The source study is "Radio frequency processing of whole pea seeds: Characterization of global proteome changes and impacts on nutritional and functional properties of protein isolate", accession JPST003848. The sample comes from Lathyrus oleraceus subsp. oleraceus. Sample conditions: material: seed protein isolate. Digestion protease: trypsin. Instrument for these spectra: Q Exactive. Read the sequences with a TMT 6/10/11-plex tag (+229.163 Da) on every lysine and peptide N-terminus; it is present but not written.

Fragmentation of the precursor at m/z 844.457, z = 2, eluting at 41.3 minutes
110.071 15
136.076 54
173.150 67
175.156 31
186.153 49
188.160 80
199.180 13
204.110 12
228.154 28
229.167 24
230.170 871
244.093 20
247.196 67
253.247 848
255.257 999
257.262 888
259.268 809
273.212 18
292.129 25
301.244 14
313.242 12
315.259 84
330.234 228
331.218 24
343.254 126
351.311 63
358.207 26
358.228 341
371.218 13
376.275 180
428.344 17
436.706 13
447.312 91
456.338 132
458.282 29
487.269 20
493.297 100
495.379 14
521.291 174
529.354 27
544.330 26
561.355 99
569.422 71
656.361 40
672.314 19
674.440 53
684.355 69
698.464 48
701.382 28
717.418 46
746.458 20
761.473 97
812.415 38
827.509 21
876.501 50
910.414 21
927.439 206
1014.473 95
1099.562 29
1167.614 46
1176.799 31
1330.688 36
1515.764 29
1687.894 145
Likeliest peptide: QYYQDSLNAK
Reliability: 0.99
Modified residues: only the fixed ones
Matched intensity: 38%
Bonds covered: 9 of 9
Order not fixed by the main ion series: none
Peaks accounted for: imm Y = 136.076, intact tag = 230.170, a1 = 330.234, b1 = 358.228, y1 = 376.275, y2 = 447.312, a2 = 493.297, b2 = 521.291, y3-NH3 = 544.330, y3 = 561.355, a3 = 656.361, y4 = 674.440, b3 = 684.355, y5 = 761.473, b4 = 812.415, y6 = 876.501, b5-NH3 = 910.414, b5 = 927.439, b6 = 1014.473, y8 = 1167.614, y9 = 1330.688, parent = 1687.894